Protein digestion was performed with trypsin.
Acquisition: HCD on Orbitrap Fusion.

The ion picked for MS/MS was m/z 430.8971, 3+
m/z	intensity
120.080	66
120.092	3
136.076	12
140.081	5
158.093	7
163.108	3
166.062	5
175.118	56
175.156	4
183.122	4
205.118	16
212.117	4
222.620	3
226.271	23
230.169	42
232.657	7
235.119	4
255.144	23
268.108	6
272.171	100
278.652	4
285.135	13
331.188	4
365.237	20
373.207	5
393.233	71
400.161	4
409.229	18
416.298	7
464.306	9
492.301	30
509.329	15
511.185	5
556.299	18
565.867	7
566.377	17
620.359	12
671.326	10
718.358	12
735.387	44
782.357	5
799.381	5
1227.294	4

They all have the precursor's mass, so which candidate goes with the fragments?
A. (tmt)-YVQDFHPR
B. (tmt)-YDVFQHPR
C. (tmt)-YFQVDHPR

(tmt)-YVQDFHPR, labeled A. b and y ions matched to peaks: 12 for A, 5 for B and 5 for C.

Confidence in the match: high, 99%
Matched peaks: imm F = 120.080, imm Y = 136.076, y1-NH3 = 158.093, y1 = 175.118, y3++ = 205.118, intact tag = 230.169, int HP = 235.119, y2-NH3 = 255.144, y2 = 272.171, y4++ = 278.652, int FH = 285.135, a1 = 365.237, b1 = 393.233, int DFH = 400.161, y3 = 409.229, a2 = 464.306, b2 = 492.301, y4 = 556.299, b3 = 620.359, y5 = 671.326, b4-NH3 = 718.358, b4 = 735.387, y6-NH3 = 782.357, y6 = 799.381